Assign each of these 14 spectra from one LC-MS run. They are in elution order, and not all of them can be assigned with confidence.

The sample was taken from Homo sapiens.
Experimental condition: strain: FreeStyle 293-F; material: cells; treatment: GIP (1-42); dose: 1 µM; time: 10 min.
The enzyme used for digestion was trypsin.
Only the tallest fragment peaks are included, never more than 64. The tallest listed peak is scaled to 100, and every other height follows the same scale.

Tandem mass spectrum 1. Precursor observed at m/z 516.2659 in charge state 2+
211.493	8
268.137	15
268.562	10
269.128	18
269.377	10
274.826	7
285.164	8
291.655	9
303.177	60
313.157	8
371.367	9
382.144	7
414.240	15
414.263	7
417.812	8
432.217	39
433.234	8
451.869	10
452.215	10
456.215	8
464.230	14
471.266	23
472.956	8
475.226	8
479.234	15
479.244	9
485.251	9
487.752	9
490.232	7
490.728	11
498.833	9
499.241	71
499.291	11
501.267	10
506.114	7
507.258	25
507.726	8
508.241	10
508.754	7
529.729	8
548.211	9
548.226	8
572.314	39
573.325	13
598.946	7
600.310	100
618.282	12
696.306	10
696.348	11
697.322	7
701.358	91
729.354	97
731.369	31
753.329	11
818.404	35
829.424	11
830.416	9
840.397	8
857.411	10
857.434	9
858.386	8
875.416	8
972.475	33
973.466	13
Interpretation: (cam)-RSLGEEQR
Reliability: likely
Also possible: nothing close
Fragment matches:
  303.177 y2
  432.217 y3
  618.282 y5
  731.369 y6
  818.404 y7
  414.240 b3
  471.266 b4
  600.310 b5
  729.354 b6
  857.411 b7
  285.164 y2-H2O
  291.655 b5-H2O++
  572.314 a5
  701.358 a6
  507.258 precursor-H2O++

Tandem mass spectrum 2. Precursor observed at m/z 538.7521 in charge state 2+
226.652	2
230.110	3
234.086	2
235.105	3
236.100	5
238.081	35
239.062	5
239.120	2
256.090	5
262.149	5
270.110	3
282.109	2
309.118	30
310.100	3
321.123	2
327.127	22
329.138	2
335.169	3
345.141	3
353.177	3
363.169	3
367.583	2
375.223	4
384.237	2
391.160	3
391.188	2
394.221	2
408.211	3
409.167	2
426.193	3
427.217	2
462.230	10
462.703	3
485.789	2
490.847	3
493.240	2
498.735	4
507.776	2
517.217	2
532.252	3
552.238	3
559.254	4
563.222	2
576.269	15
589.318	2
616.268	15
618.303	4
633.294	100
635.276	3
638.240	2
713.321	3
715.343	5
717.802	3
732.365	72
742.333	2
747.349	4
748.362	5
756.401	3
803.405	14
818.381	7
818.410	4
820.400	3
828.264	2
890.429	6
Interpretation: (cam)-ESARQDEGK
Reliability: likely
Also possible: E(cam)SARQDEGK (long shot)
Localization is not certain.
Fragment matches under the best match:
  576.269 y5
  732.365 y6
  803.405 y7
  890.429 y8
  345.141 b3
  715.343 y6-NH3
  256.090 b2-H2O
  327.127 b3-H2O

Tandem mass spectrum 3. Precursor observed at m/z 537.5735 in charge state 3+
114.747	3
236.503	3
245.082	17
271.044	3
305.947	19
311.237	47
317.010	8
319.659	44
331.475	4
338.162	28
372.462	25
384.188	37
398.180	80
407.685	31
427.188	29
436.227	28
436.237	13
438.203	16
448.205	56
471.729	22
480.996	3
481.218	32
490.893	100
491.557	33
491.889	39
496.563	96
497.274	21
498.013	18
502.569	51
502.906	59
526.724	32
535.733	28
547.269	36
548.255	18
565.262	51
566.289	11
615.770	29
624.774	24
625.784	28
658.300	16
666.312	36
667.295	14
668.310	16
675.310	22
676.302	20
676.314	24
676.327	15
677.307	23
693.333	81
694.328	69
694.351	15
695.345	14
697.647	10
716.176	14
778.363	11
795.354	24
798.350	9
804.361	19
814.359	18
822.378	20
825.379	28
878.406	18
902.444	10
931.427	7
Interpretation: no reliable match

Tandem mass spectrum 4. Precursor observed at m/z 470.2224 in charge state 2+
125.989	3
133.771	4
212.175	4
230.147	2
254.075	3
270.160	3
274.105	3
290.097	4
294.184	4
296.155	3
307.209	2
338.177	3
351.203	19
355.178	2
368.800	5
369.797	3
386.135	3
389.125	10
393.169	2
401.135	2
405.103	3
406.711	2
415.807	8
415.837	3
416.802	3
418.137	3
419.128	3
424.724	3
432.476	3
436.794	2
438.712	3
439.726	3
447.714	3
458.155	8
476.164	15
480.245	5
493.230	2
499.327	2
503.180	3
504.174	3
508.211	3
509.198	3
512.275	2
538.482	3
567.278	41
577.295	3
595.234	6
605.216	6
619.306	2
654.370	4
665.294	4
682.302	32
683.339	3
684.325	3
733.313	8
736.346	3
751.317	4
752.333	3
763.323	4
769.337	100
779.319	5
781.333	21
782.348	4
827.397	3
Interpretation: no confident match

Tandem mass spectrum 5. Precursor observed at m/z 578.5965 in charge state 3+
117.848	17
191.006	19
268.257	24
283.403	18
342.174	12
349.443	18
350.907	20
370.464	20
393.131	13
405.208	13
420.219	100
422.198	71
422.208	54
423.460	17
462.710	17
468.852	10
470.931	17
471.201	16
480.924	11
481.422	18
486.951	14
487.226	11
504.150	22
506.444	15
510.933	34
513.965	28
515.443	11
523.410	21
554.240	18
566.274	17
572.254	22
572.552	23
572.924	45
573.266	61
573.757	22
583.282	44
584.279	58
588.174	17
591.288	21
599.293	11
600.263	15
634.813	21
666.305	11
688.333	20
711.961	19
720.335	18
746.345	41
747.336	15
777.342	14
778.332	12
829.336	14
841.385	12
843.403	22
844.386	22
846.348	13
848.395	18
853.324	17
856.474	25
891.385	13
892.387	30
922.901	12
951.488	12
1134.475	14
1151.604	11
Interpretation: (cam)-KFEEEGNPYYSSAR
Reliability: toss-up
Also possible: KFEE(cam)EGNPYYSSAR (long shot); KFE(cam)EEGNPYYSSAR (long shot); K(cam)FEEEGNPYYSSAR (long shot)
Localization is not certain.
Fragment matches under the best match:
  420.219 y4
  583.282 y5
  746.345 y6
  843.403 y7
  422.208 y7++
  572.254 y10++
  591.288 b4
  777.342 b6
  891.385 b7
  573.266 b4-H2O
  1134.475 b9-NH3
  572.924 precursor-NH3+++

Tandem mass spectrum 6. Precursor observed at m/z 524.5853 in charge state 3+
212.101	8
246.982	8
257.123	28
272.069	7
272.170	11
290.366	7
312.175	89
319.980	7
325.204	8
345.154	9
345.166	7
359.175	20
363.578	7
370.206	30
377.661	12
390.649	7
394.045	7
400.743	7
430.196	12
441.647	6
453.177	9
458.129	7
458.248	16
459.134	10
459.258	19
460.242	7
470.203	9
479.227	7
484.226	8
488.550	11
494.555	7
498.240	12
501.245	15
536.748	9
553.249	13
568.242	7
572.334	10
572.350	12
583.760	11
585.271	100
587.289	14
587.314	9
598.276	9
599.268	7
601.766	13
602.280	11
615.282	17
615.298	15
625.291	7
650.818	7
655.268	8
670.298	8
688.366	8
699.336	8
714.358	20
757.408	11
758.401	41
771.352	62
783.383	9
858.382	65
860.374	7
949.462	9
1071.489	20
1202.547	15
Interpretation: (cam)-AQIMNVSWSADHR
Reliability: likely
Also possible: nothing close
Fragment matches:
  312.175 y2
  498.240 y4
  585.271 y5
  771.352 y6
  858.382 y7
  479.227 y8++
  1071.489 y9
  1202.547 y10
  601.766 y10++
  257.123 b2
  370.206 b3
  501.245 b4
  615.282 b5
  714.358 b6
  568.242 y5-NH3
  377.661 y6-NH3++
  484.226 b4-NH3
  783.383 b7-H2O
  345.154 internal WSA
  359.175 internal IMN

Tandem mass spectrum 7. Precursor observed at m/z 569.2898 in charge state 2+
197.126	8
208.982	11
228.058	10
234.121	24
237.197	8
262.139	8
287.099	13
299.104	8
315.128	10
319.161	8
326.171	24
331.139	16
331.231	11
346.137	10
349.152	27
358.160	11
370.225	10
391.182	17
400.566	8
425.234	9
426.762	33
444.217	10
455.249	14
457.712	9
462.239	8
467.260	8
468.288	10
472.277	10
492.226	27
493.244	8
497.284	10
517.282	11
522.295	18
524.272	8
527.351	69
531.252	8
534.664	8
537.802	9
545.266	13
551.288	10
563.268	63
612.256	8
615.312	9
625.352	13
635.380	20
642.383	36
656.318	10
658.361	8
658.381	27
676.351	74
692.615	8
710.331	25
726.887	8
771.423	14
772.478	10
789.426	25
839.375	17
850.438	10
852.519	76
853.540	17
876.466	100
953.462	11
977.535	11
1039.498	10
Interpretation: (cam)-GFSLLATEDK
Reliability: likely
Also possible: nothing close
Fragment matches:
  262.139 y2
  391.182 y3
  492.226 y4
  563.268 y5
  676.351 y6
  789.426 y7
  876.466 y8
  349.152 b3
  462.239 b4
  545.266 y5-H2O
  771.423 y7-H2O
  331.139 b3-H2O
  444.217 b4-H2O
  234.121 a2

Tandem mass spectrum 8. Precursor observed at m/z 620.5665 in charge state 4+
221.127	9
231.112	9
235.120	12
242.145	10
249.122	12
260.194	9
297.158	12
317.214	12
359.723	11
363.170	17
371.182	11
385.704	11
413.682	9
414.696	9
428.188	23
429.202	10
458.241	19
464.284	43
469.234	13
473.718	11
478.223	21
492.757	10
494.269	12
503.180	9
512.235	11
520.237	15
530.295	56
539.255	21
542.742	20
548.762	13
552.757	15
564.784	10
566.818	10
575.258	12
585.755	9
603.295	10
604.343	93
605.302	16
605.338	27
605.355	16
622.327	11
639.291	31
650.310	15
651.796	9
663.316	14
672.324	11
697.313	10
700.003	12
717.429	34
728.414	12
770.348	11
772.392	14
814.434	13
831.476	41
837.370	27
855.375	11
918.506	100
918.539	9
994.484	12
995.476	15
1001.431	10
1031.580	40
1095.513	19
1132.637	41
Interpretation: no confident match

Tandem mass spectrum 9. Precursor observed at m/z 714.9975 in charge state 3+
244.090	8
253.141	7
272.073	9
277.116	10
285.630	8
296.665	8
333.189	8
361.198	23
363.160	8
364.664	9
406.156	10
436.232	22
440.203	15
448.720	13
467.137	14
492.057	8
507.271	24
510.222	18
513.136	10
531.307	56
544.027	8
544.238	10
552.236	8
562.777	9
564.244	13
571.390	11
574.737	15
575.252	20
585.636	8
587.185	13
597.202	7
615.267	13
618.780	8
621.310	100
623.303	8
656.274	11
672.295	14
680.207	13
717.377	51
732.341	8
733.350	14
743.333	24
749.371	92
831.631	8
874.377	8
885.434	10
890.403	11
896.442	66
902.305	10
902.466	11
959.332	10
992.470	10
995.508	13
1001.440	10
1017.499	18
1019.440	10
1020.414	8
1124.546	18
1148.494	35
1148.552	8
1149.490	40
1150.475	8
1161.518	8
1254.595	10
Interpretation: (cam)-DKNEQAFEEVFQNANFR
Reliability: toss-up
Also possible: DKNE(cam)QAFEEVFQNANFR (long shot); D(cam)KNEQAFEEVFQNANFR (long shot); DK(cam)NEQAFEEVFQNANFR (long shot)
Localization is not certain.
Fragment matches under the best match:
  436.232 y3
  507.271 y4
  621.310 y5
  749.371 y6
  896.442 y7
  448.720 y7++
  995.508 y8
  1124.546 y9
  562.777 y9++
  544.238 b4
  672.295 b5
  743.333 b6
  890.403 b7
  1019.440 b8
  510.222 b8++
  1148.494 b9
  574.737 b9++
  732.341 y6-NH3
  440.203 y7-NH3++
  618.780 y10-NH3++
  363.160 b6-H2O++
  1001.440 b8-H2O
  615.267 b10-H2O++
  277.116 internal FE
  1149.490 b9 isotope

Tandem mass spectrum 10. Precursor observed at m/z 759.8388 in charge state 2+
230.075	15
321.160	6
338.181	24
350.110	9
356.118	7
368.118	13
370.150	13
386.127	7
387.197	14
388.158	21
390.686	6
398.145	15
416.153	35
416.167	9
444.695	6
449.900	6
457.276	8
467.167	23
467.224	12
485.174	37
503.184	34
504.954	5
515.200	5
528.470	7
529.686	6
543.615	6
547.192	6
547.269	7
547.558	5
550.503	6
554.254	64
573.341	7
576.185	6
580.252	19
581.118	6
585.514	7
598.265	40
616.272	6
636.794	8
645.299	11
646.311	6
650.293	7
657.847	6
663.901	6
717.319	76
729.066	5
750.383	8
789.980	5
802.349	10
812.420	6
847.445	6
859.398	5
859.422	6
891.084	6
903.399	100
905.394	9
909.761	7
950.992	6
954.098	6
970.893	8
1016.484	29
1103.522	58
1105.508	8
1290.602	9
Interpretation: (cam)-DGWSLWYSEYR
Reliability: likely
Also possible: nothing close
Fragment matches:
  338.181 y2
  467.224 y3
  554.254 y4
  717.319 y5
  903.399 y6
  1016.484 y7
  1103.522 y8
  645.299 y9++
  230.075 b2
  416.153 b3
  503.184 b4
  616.272 b5
  802.349 b6
  321.160 y2-NH3
  636.794 y9-NH3++
  398.145 b3-H2O
  485.174 b4-H2O
  598.265 b5-H2O
  388.158 a3

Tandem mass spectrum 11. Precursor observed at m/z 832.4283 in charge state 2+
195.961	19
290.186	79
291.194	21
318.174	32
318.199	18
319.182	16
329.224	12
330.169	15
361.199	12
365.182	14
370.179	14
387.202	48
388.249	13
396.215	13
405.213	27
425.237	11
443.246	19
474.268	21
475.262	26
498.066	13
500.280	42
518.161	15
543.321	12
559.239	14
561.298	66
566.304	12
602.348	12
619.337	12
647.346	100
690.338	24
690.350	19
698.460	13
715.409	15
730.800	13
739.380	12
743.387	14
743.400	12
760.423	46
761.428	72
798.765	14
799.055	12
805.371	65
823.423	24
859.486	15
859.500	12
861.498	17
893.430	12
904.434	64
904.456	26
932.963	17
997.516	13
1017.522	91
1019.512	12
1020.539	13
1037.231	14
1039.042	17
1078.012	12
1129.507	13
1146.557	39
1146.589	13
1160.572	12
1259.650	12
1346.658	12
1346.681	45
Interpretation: (cam)-LFSLELVDESGEIR
Reliability: likely
Also possible: nothing close
Fragment matches:
  474.268 y4
  561.298 y5
  690.338 y6
  805.371 y7
  904.434 y8
  1017.522 y9
  1146.557 y10
  1259.650 y11
  1346.681 y12
  405.213 b3
  647.346 b5
  760.423 b6
  859.486 b7
  387.202 b3-H2O
  500.280 b4-H2O
  290.186 a2
  823.423 precursor-H2O++

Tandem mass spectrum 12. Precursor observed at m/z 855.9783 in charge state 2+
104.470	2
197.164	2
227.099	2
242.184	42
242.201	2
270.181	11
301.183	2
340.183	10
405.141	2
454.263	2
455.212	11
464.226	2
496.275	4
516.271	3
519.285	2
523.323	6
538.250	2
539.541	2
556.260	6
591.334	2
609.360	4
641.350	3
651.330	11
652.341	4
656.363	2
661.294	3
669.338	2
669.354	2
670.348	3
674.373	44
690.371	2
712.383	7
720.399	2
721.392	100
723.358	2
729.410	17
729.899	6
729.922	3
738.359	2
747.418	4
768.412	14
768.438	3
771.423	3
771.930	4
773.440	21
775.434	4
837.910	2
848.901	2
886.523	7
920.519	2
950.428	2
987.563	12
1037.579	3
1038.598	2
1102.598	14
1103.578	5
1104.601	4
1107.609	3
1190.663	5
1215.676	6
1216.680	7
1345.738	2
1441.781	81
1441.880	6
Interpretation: (cam)-LVPELDTIVPLESTK
Reliability: likely
Also possible: nothing close
Fragment matches:
  674.373 y6
  773.440 y7
  886.523 y8
  987.563 y9
  1102.598 y10
  1215.676 y11
  1441.781 y13
  721.392 y13++
  270.181 b2
  496.275 b4
  609.360 b5
  1037.579 b9
  656.363 y6-H2O
  712.383 y13-H2O++
  242.184 a2
  455.212 internal PELD
  556.260 internal PELDT
  1216.680 y11 isotope

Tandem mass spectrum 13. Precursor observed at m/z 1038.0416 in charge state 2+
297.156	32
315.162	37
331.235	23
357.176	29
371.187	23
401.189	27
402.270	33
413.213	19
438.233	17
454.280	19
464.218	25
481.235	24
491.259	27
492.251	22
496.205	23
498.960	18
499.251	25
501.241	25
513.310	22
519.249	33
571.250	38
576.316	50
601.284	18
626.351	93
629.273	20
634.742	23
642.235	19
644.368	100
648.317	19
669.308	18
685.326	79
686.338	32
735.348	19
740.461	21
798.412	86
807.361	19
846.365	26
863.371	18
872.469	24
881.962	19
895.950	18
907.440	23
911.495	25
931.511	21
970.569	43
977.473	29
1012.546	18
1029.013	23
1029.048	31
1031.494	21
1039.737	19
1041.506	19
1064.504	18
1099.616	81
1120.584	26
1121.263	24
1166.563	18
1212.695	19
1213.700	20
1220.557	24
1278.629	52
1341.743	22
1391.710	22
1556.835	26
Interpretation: (cam)-GTVGFSGAELENLVNQAALK
Reliability: toss-up
Also possible: nothing close
Fragment matches:
  331.235 y3
  402.270 y4
  644.368 y6
  970.569 y9
  1099.616 y10
  1212.695 y11
  1341.743 y12
  1556.835 y15
  315.162 b3
  519.249 b5
  513.310 y5-NH3
  297.156 b3-H2O
  501.241 b5-H2O
  491.259 a5
  1029.048 precursor-H2O++
  357.176 internal LEN
  413.213 internal VNQA
  1213.700 y11 isotope

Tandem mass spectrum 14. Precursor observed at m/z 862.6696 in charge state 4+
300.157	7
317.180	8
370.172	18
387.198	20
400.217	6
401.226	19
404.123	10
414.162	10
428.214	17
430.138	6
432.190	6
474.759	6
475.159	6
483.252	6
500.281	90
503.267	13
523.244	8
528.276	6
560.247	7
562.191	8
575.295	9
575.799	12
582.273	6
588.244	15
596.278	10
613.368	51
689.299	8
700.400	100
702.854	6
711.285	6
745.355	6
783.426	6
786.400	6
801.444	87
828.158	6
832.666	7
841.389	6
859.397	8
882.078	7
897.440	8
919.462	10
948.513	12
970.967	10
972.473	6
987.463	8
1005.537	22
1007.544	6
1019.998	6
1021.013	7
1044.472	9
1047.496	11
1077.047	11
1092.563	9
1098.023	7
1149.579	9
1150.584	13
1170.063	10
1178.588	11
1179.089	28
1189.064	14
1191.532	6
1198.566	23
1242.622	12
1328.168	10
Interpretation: LADQC(cam)TGLQGFLVFHSFGGGTGSGFTSLLM(cam)ER
Reliability: long shot
Also possible: LADQC(cam)TGLQGFLVFH(cam)SFGGGTGSGFTSLLMER (long shot); LADQC(cam)TGLQGFLVFHSFGGGTGSGFTSLLME(cam)R (long shot)
Localization is not certain.
Fragment matches under the best match:
  300.157 b3
  428.214 b4
  588.244 b5
  689.299 b6
  859.397 b8
  987.463 b9
  1044.472 b10
  1191.532 b11
  1092.563 y9-H2O
  841.389 b8-H2O
  1189.064 b24-H2O++
  400.217 a4
  560.247 a5